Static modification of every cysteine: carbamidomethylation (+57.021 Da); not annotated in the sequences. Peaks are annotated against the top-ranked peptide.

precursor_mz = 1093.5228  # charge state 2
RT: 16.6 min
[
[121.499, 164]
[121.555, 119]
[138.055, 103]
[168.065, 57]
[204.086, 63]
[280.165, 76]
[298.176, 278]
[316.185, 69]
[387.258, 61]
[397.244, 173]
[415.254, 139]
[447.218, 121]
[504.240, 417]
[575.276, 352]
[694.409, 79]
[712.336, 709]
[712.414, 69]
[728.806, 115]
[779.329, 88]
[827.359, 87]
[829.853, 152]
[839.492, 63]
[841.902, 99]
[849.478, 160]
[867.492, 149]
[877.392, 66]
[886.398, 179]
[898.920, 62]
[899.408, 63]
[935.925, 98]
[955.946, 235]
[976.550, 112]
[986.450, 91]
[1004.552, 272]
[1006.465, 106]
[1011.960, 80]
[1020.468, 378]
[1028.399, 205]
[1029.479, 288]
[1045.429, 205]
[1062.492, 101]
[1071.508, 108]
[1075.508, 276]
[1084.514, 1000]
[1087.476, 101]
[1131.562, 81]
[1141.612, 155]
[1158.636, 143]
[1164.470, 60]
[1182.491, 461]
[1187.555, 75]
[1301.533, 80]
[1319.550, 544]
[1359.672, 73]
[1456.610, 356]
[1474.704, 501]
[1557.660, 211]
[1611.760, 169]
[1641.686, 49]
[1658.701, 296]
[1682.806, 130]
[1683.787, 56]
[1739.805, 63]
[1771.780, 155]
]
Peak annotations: 298.18 [b3-H2O], 316.19 [b3], 387.26 [a4], 397.24 [b4-H2O], 415.25 [b4], 447.22 [y4], 504.24 [y5], 575.28 [y6], 712.34 [y7], 712.41 [b7-H2O], 728.81 [y12++], 779.33 [y13++], 827.36 [y8], 829.85 [y14++], 839.49 [a8], 841.90 [b14++], 849.48 [b8-H2O], 867.49 [b8], 877.39 [y15-H2O++], 886.40 [y15++], 898.92 [b16++], 935.93 [y16++], 955.95 [b17++], 976.55 [a9], 986.45 [y17++], 1004.55 [b9], 1011.96 [b18-NH3++], 1020.47 [b18++], 1028.40 [y9-NH3], 1045.43 [y9], 1084.51 [p-H2O++], 1141.61 [b10], 1164.47 [y10-H2O], 1182.49 [y10], 1301.53 [y11-H2O], 1319.55 [y11], 1359.67 [b11], 1456.61 [y12], 1474.70 [b12], 1557.66 [y13], 1611.76 [b13], 1641.69 [y14-NH3], 1658.70 [y14], 1682.81 [b14], 1739.81 [b15], 1771.78 [y15]
Proposed peptide: LTTVLTTHHHW(diox)DHAGGNEK
Confidence: high
Modified residues: dioxidation on W11
Monoisotopic mass: 2185.0301 Da
Intensity explained: 82%
Bonds covered: 17 of 18
Source protein: Hydroxyacylglutathione hydrolase, mitochondrial (HAGH, Q16775)
Residues: 95-113

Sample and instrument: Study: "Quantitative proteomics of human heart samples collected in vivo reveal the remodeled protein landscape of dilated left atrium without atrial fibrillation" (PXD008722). Species sampled: Homo sapiens. The sample: material: right atrium biopsy; clinical group: mitral valve regurgitation; fraction: 9. The sample was digested using trypsin. Recorded with HCD fragmentation (instrument: Q Exactive).